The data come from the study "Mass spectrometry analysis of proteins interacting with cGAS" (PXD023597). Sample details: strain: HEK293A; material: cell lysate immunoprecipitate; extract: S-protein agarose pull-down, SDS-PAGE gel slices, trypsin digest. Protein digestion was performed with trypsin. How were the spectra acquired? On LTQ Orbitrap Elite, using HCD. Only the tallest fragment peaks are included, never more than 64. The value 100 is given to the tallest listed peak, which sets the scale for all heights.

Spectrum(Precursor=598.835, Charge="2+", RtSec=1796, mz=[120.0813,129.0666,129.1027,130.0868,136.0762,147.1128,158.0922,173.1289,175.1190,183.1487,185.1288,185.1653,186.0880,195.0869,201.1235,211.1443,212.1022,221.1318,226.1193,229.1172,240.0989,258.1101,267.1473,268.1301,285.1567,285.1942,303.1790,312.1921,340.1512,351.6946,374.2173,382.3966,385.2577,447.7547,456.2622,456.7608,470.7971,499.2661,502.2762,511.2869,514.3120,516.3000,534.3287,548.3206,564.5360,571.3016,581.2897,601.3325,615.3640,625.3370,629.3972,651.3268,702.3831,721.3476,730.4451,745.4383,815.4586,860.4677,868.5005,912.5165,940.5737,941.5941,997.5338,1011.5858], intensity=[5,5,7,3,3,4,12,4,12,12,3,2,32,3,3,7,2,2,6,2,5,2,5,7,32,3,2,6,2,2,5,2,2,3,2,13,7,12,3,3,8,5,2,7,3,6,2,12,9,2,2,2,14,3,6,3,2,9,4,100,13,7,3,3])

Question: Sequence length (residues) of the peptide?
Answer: Peptide length = 11 residues.

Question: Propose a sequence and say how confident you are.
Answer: NAVPITPTLN[+0.9840]R
Confidence: 95%

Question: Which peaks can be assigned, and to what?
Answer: 175.1190 = y1+, 601.3325 = y5+, 702.3831 = y6+, 351.6946 = y6++, 815.4586 = y7+, 912.5165 = y8+, 456.7608 = y8++, 1011.5858 = y9+, 186.0880 = b2+, 285.1567 = b3+, 447.7547 = y8-H2O++, 267.1473 = b3-H2O+, 268.1301 = b3-NH3+, 158.0922 = a2+, 183.1487 = internal PI-CO, 201.1235 = internal LN[+0.9840]-CO, 211.1443 = internal PI, 229.1172 = internal LN[+0.9840], 312.1921 = internal PIT

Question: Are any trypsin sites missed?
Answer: Zero missed sites.

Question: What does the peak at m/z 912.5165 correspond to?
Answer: The signal at m/z 912.5165 corresponds to y8+, namely the last 8 residues (PITPTLNR), charge 1+.

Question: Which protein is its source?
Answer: Alpha-S2-casein (CSN1S2, P02663, Bos taurus), residues 130 to 140.

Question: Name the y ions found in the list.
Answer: y1, y5, y6, y7, y8 and y9.